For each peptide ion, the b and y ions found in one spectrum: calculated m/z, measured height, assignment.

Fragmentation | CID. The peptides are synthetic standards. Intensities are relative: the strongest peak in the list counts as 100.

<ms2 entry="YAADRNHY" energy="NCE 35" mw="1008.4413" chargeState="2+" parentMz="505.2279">
<mz>182.081 235.108 306.145 319.140 352.659 388.178 414.691 421.172 423.696 433.183 577.273 589.284 691.316 704.311 775.348 828.375 846.385</mz>
<relInt>9.0 14.0 4.0 4.0 3.0 16.0 100.0 10.0 69.0 4.0 3.0 14.0 6.0 8.0 27.0 13.0 4.0</relInt>
<label>"y1" "b2" "b3" "y2" "y5++" "y6++" "b7++" "b4" "y7++" "y3" "b5" "y4" "b6" "y5" "y6" "b7" "y7"</label>
</ms2>

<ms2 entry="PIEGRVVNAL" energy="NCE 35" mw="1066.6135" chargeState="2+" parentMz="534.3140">
<mz>203.139 211.144 277.158 317.182 326.692 340.187 376.227 397.208 416.250 433.248 468.767 485.788 515.319 553.309 652.378 671.420 728.441 751.446 857.484 865.489 936.526 970.568</mz>
<relInt>5.0 22.0 1.0 8.0 1.0 11.0 9.0 2.0 4.0 52.0 100.0 3.0 2.0 6.0 11.0 2.0 25.0 40.0 97.0 13.0 8.0 9.0</relInt>
<label>"y2" "b2" "b5++" "y3" "b6++" "b3" "b7++" "b4" "y4" "b8++" "b9++" "y9++" "y5" "b5" "b6" "y6" "y7" "b7" "y8" "b8" "b9" "y9"</label>
</ms2>

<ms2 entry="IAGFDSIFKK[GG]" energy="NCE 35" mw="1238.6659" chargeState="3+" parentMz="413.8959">
<mz>185.128 195.129 242.150 261.156 268.663 325.205 368.721 389.218 490.266 499.769 504.245 528.280 536.319 563.798 591.277 649.403 704.361 736.435 851.462</mz>
<relInt>16.0 1.0 3.0 13.0 22.0 7.0 11.0 21.0 28.0 7.0 6.0 100.0 83.0 67.0 30.0 4.0 5.0 1.0 2.0</relInt>
<label>"b2" "y2++" "b3" "y1" "y3++" "y4++" "y5++" "b4" "b9++" "y7++" "b5" "y8++" "y3" "y9++" "b6" "y4" "b7" "y5" "y6"</label>
</ms2>

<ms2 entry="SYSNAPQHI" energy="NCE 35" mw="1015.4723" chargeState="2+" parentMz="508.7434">
<mz>251.103 269.161 338.135 340.180 383.696 397.219 443.196 452.178 465.227 494.272 523.215 565.309 620.267 679.352 748.326 766.384 885.385</mz>
<relInt>30.0 5.0 7.0 1.0 14.0 4.0 32.0 25.0 9.0 100.0 32.0 15.0 5.0 13.0 7.0 70.0 7.0</relInt>
<label>"b2" "y2" "b3" "y6++" "y7++" "y3" "b8++" "b4" "y8++" "y4" "b5" "y5" "b6" "y6" "b7" "y7" "b8"</label>
</ms2>

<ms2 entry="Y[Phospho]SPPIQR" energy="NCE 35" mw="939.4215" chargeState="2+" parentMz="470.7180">
<mz>175.119 303.178 305.687 331.069 428.122 513.314 610.367 638.259 766.317</mz>
<relInt>3.0 11.0 100.0 12.0 1.0 9.0 28.0 2.0 4.0</relInt>
<label>"y1" "y2" "y5++" "b2" "b3" "y4" "y5" "b5" "b6"</label>
</ms2>

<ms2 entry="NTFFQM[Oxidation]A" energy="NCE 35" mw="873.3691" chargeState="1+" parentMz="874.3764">
<mz>363.166 365.149 510.235 512.217 638.293 659.286 760.333 785.329</mz>
<relInt>12.0 26.0 15.0 56.0 50.0 67.0 25.0 100.0</relInt>
<label>"b3" "y3" "b4" "y4" "b5" "y5" "y6" "b6"</label>
</ms2>

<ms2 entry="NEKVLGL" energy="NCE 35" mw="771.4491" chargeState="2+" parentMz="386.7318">
<mz>132.102 189.123 244.093 302.207 321.184 329.710 372.188 401.276 471.256 529.371 584.340 641.362 658.413</mz>
<relInt>11.3 44.3 38.1 15.5 4.1 3.1 5.2 5.2 13.4 100.0 43.3 19.6 8.2</relInt>
<label>"y1" "y2" "b2" "y3" "b6++" "y6++" "b3" "y4" "b4" "y5" "b5" "b6" "y6"</label>
</ms2>

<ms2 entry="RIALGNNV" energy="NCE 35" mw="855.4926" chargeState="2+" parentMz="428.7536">
<mz>232.129 270.192 313.193 341.230 346.172 370.214 403.194 454.314 511.335 516.278 587.315 625.378 739.421</mz>
<relInt>16.0 10.0 4.0 58.0 6.0 100.0 28.0 64.0 12.0 46.0 8.0 34.0 68.0</relInt>
<label>"y2" "b2" "b6++" "b3" "y3" "b7++" "y4" "b4" "b5" "y5" "y6" "b6" "b7"</label>
</ms2>

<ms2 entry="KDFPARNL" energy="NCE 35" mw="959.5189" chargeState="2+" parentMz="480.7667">
<mz>244.129 244.629 246.145 285.672 358.198 359.206 391.198 402.246 415.219 473.283 559.287 570.336 715.389 717.404 832.431</mz>
<relInt>14.0 2.0 2.0 3.0 2.0 6.0 29.0 3.0 7.0 33.0 1.0 92.0 2.0 88.0 100.0</relInt>
<label>"b2" "b4++" "y2" "y5++" "b6++" "y6++" "b3" "y3" "b7++" "y4" "b5" "y5" "b6" "y6" "y7"</label>
</ms2>

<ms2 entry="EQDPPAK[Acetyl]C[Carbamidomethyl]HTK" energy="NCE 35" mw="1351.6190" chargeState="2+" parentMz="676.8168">
<mz>373.135 442.226 490.753 545.250 548.266 603.764 612.296 715.356 808.384 883.445 980.498 1095.525</mz>
<relInt>3.0 1.0 100.0 3.0 3.0 1.0 1.0 2.0 2.0 3.0 26.0 3.0</relInt>
<label>"b3" "y7++" "y8++" "y4" "y9++" "b10++" "y10++" "y5" "b7" "y7" "y8" "y9"</label>
</ms2>